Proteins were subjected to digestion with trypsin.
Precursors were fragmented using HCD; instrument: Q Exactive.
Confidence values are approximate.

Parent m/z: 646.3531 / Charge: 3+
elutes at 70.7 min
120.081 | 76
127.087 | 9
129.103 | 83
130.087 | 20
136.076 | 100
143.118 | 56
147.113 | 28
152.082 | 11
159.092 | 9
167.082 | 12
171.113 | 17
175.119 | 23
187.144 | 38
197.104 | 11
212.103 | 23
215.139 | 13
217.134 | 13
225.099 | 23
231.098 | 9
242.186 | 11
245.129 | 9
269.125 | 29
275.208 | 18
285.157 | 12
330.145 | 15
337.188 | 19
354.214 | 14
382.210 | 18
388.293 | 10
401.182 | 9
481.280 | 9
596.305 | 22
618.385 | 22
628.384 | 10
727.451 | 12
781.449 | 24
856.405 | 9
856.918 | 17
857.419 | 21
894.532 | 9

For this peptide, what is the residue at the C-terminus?
Lysine (K)

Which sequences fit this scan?
  AVPNGLVDYNLYTELKK | secure, 99%

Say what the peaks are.
147.113: y1 +K; 275.208: y2 +K; 388.293: y3 +L; 618.385: y5 +TE; 781.449: y6 +Y; 894.532: y7 +L; 171.113: b2 +AV; 382.210: b4 +PN; 129.103: y1-H2O; 130.087: y1-NH3; 143.118: a2; 354.214: a4; 269.125: int(PNG); 285.157: int(NGL); 481.280: int(PNGLV); 596.305: int(PNGLVD); 136.076: Imm-Y

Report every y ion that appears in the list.
y1, y2, y3, y5, y6 and y7.

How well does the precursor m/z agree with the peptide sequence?
A theoretical m/z of 646.3508 puts the error at +3.6 ppm.